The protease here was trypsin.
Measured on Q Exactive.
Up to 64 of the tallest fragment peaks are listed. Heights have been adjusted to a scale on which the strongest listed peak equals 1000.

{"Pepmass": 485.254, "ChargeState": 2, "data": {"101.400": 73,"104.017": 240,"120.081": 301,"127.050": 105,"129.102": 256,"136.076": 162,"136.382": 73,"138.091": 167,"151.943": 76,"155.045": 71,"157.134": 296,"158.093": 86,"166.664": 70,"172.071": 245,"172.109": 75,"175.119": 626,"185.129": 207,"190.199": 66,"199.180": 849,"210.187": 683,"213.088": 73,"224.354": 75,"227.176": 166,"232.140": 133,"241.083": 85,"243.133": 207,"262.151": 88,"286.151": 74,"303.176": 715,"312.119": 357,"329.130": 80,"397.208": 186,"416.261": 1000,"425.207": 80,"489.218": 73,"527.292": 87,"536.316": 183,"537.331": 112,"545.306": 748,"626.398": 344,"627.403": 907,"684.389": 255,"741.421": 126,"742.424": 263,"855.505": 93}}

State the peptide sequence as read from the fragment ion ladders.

The precursor ion at m/z 485.254 carries charge 2+, so its neutral mass is 968.493 Da.

In the y series, reading runs from the C-terminus and begins at water plus a proton (19.018):
y1 175.119: +156.101 = R
y2 232.140: +57.021 = G
y3 303.176: +71.036 = A
y4 416.261: +113.085 = L/I
y5 545.306: +129.045 = E
Step from the last y ion to MH+: 424.19 = a gap, left open

b series, N-terminal residue first, counted from a proton (1.007):
b2 241.083: +240.076 = maybe C + H; order not shown
b3 312.119: +71.036 = A
b4 425.207: +113.088 = L/I

The steps fix [240.076 Da]ALELAGR, where a mass stands for residues that they leave open. L stands for leucine or isoleucine, which have the same mass.

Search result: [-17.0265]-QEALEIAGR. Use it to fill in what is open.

[-17.0265]-QE accounts for the 240.076 gap (calc. 240.075).
Total: 968.493 Da calculated, 968.493 Da from the precursor.

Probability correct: 0.99
Peak annotations:
158.093  y1-NH3
175.119  y1
213.088  a2
232.140  y2
241.083  b2
286.151  y3-NH3
303.176  y3
312.119  b3
397.208  a4
416.261  y4
425.207  b4
527.292  y5-H2O
545.306  y5